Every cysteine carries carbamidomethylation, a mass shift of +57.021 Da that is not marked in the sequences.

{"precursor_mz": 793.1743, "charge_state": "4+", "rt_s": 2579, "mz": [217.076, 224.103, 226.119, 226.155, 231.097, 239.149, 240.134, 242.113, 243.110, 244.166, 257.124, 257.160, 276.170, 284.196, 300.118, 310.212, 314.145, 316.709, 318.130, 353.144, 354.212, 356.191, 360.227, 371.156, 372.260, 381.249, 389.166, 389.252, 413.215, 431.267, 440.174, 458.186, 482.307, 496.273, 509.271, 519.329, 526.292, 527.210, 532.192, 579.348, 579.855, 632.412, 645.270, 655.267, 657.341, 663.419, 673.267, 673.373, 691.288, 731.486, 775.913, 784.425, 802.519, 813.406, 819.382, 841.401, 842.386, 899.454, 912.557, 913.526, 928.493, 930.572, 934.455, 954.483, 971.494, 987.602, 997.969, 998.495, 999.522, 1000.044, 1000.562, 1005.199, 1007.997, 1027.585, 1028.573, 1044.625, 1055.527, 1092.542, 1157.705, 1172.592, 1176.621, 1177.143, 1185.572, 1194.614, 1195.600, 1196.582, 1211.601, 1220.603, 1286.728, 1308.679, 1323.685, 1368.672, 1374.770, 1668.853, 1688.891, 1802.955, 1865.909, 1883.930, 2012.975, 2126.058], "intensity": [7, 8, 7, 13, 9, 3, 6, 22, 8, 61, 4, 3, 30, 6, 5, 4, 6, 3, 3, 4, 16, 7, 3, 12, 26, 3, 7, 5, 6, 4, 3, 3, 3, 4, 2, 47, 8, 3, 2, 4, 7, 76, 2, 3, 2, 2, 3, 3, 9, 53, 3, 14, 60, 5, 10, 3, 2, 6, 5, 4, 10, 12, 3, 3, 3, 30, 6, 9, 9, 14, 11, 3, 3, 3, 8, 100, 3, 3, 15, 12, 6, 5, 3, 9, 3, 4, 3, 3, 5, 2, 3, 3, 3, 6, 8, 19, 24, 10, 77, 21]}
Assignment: ASTESSQKPQKPVLADESELGGQAVIFKPK [confident, 99%]
Modifications: none; Chemical formula: C139H229N37O47; Monoisotopic mass: 3168.6667 Da; Precursor error: +0.5 ppm; Share of listed intensity explained: 76%; Cleavages seen: 16 of 29; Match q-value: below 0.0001; Precursor neutral mass: 3168.668 Da; Residues whose order the peaks leave open: A1-E4, S5-Q7, P9-K11, P12-L14, A15-S18, P29-K30
Interpreted peaks: 1044.625 -> y10 | 2012.975 -> b19 | 632.412 -> y5 | 244.166 -> y2 | 802.519 -> y7 | 731.486 -> y6 | 519.329 -> y4 | 987.602 -> y9 | 276.170 -> FK internal | 372.260 -> y3 | 1865.909 -> b18-18 | 242.113 -> b3-18 | 2126.058 -> b20 | 354.212 -> QKP internal | 1157.705 -> y11 | 226.155 -> y2-18 | 1172.592 -> b11 | 371.156 -> b4-18 | 930.572 -> y8 | 1883.930 -> b18 | 819.382 -> b8 | 691.288 -> b7 | 231.097 -> TE internal | 1688.891 -> y16 | 243.110 -> GGQ internal | 356.191 -> LGGQ internal | 226.119 -> PQ internal | 389.166 -> b4 | 284.196 -> VLA internal | 314.145 -> GGQA internal | 300.118 -> STE-18 internal | 389.252 -> IFK internal | 1286.728 -> y12 | 257.124 -> GQA internal | 496.273 -> PVLAD internal | 431.267 -> AVIF internal | 579.348 -> y11^2 | 310.212 -> PVL internal | 257.160 -> QK internal | 1027.585 -> y10-17 | 360.227 -> VIF internal | 1211.601 -> b24-17^2 | 318.130 -> STE internal | 381.249 -> PVLA internal | 482.307 -> KPQK internal | 458.186 -> b5-18 | 316.709 -> y5^2 | 663.419 -> PQKPVL internal

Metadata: The sample analysed here came from Sordaria macrospora. Experimental condition: strain: R19027 (wild type); genotype: wild type; genome: PRJNA391581; material: mycelium; time: 7 days; medium: BMM liquid medium; method: trypsin digestion, pH 8. enzyme=trypsin.